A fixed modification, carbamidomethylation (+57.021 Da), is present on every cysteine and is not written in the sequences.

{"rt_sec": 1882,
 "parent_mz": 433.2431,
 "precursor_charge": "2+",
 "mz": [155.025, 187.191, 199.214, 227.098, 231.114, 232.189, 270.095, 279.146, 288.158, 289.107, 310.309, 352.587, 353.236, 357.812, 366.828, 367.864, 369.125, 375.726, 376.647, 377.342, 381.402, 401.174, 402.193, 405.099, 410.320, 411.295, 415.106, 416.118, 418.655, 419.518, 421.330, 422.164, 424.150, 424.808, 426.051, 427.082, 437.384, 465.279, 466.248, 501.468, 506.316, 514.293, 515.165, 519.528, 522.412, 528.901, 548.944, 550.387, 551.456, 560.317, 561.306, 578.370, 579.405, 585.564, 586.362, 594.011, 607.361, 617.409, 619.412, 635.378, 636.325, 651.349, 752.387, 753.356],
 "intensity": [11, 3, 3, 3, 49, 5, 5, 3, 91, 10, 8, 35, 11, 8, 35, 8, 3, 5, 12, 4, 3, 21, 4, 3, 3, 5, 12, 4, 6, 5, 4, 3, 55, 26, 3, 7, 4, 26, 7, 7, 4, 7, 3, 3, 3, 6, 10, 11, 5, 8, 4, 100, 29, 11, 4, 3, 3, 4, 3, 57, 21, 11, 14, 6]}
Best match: LTHLLGPD
Chance of being right: 99%
Also possible: none
PTMs: none | Chemical formula: C39H64N10O12 | Monoisotopic mass: 864.4705 Da | Precursor mass error: +1.3 ppm | Precursor neutral mass: 864.472 Da | Peptide ends: one end was not made by the enzyme | Order taken from the database: P7-D8
Annotation:
  465.279 b4
  514.293 y5
  578.370 b5
  635.378 b6
  651.349 y6
  752.387 y7

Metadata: The sample: run type: standard; material: synthetic tryptic peptide pool. Fragment spectra were generated by CID and measured on Orbitrap Fusion ETD. No biological sample was used; the peptides were synthesised.